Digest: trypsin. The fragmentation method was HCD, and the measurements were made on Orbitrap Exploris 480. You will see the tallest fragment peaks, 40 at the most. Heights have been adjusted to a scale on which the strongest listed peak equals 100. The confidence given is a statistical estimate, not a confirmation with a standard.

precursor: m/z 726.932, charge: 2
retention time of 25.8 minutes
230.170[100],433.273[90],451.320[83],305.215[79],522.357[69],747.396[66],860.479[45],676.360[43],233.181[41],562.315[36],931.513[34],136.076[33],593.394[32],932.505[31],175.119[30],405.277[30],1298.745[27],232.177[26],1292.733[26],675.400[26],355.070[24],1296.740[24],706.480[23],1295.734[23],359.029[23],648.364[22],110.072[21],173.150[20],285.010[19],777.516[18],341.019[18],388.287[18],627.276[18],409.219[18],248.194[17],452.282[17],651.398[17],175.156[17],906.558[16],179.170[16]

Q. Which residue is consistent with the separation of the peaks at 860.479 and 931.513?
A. The gap comes to 71.034. The residue that fits is alanine (A), residue mass 71.037.

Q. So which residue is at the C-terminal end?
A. K, that is, lysine.

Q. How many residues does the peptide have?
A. Peptide length = 8 residues.

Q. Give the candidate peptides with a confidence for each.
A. [TMTpro]-QNEALAAK[TMTpro], probability 99%

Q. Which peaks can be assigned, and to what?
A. 433.273 (b1), 451.320 (y1), 305.215 (tag ion), 522.357 (y2), 747.396 (b4), 860.479 (b5), 676.360 (b3), 931.513 (b6), 593.394 (y3), 405.277 (a1), 706.480 (y4), 648.364 (a3), 777.516 (y5), 906.558 (y6)

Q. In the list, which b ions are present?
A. b1, b3, b4, b5 and b6.

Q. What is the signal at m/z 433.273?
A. Identity of m/z 433.273: b1 - the first residue (Q), charge 1+.

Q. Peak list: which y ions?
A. y1, y2, y3, y4, y5 and y6.